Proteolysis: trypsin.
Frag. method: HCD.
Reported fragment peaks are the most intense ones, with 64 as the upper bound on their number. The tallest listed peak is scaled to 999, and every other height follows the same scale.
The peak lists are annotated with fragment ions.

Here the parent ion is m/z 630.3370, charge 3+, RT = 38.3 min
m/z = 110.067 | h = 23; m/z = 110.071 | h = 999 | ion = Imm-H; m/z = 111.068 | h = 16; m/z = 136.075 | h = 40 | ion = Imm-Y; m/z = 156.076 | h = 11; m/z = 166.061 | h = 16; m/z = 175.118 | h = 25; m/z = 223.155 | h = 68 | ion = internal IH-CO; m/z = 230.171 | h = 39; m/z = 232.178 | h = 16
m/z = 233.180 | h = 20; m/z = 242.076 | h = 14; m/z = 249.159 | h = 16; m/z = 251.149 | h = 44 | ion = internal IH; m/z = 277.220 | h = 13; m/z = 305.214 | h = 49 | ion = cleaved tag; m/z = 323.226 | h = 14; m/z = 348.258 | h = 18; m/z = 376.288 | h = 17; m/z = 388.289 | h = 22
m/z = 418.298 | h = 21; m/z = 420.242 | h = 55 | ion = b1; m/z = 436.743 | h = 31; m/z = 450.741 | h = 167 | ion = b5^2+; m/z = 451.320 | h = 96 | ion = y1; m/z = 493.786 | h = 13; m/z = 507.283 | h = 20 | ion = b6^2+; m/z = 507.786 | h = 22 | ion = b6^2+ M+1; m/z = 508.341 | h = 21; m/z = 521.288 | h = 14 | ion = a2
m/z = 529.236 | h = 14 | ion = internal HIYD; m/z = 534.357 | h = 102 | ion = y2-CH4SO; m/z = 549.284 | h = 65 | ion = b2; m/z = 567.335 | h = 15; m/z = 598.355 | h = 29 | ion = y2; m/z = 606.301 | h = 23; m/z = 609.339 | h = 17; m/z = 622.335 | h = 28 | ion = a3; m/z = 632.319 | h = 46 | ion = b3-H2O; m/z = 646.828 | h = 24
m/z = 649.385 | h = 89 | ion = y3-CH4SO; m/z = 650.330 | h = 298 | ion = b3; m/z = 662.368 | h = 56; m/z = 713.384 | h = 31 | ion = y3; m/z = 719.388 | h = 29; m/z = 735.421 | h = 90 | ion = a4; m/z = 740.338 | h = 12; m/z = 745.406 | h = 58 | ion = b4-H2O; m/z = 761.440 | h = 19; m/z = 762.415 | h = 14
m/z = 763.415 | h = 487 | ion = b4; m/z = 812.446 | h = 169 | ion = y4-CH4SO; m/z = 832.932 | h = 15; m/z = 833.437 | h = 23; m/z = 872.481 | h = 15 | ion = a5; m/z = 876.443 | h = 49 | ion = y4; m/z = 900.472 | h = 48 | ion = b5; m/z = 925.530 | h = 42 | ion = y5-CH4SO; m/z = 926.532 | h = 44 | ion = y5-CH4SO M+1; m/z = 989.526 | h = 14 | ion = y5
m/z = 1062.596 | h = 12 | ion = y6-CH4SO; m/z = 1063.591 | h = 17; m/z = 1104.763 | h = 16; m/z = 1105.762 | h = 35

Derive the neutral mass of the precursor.
Mass (neutral) 1887.989 Da, computed as (m/z − 1.00728) × 3.

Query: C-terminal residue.
It is lysine (K).

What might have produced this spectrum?
[TMTpro]-DETIHIYDM[Oxidation]K[TMTpro] (0.99)

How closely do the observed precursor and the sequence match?
Expected m/z 630.3372; deviation -0.3 ppm.

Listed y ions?
y1, y2, y3, y4 and y5.

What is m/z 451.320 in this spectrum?
m/z: 451.320 | Ion: y1 | Description: the last residue (K), charge 1+